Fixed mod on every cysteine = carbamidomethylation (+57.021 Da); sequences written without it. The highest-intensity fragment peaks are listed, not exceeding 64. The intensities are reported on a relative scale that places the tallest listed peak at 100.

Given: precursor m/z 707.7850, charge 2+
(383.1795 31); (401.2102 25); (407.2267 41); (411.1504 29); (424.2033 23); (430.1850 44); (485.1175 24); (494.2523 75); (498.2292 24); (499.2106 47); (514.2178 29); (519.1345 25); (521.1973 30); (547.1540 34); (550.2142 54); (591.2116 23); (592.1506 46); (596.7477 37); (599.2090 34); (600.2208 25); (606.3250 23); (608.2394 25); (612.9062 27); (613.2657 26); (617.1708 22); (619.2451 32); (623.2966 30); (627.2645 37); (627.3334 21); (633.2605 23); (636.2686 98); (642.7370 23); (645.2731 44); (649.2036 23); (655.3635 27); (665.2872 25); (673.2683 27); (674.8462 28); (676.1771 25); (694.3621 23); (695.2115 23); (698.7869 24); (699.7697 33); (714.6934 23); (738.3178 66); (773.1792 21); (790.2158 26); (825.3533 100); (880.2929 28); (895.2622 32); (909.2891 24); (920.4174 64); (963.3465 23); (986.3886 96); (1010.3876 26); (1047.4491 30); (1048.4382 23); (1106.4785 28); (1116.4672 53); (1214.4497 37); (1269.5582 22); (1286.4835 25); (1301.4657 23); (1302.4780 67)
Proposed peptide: LSN[+0.9840]NCSDESPYK [0.75]; LSNN[+0.9840]CSDESPYK [0.20]
Peak assignments for the first candidate: 407.2267 is y3+ | 430.1850 is b4+ | 494.2523 is y4+ | 550.2142 is y9++ | 599.2090 is y10-NH3++ | 623.2966 is y5+ | 642.7370 is y11-NH3++ | 698.7869 is precursor-H2O++ | 738.3178 is y6+ | 825.3533 is y7+ | 1214.4497 is y10+ | 1301.4657 is y11+

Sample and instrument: Conditions of this sample: organism: Macaca fascicularis; material: sperm. Enzyme used for proteolysis: trypsin. The spectra were recorded on timsTOF Pro.